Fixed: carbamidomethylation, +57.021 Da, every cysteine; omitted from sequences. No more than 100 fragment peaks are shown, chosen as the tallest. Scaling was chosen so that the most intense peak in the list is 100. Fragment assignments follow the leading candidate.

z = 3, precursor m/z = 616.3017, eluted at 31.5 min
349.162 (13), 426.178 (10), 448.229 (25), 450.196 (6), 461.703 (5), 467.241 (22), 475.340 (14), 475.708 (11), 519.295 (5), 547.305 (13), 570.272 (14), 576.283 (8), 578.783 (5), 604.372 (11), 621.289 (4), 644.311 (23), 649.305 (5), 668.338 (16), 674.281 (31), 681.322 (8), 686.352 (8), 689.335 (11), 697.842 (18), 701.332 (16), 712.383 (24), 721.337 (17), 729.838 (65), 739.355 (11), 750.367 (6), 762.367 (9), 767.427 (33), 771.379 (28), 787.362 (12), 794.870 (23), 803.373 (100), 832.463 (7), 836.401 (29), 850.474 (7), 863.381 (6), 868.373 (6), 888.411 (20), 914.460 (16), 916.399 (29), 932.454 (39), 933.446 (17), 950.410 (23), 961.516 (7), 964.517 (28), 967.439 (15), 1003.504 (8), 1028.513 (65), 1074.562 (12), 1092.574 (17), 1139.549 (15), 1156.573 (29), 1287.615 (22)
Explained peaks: 604.372 y5, 767.427 y6, 914.460 y7, 1028.513 y8, 1156.573 y9, 578.783 y9++, 1287.615 y10, 644.311 y10++, 701.332 y11++, 729.838 y12++, 803.373 y13++, 888.411 y15++, 850.474 y7-CH4SO, 964.517 y8-CH4SO, 1092.574 y9-CH4SO, 1139.549 y9-NH3, 570.272 y9-NH3++, 697.842 y12-CH4SO++, 721.337 y12-NH3++, 771.379 y13-CH4SO++, 794.870 y13-NH3++, 916.399 b9-NH3
Best candidate: AGIFGNMQNM[Oxidation]YETVKK 99%
Modified residues: oxidation on M10
Formula: C80H127N21O25S2
Backbone bonds with an ion: 10 of 15
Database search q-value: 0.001
Protein match: Nucleoid-associated protein At2g24020, chloroplastic (STIC2, O82230)
Location: 69-84
Measured neutral mass: 1845.883 Da

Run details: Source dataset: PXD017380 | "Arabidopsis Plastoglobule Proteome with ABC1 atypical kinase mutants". The sample originates from Arabidopsis thaliana. The study asks how loss of ABC1 atypical kinases changes the protein composition of chloroplast plastoglobules and thylakoids in Arabidopsis. Wild type and null mutants abc1k1, abc1k3 and abc1k6 were grown on soil, and plastoglobule and thylakoid proteins were separated on two gels (biological replicates). Each lane was cut into gel slices and analysed by label-free LC-MS/MS. Sample details: strain: Col-0; time: 2.5 weeks growth; medium: soil, 16 hour photoperiod. The protein sample was treated with trypsin for digestion. Instrument of acquisition: Q Exactive.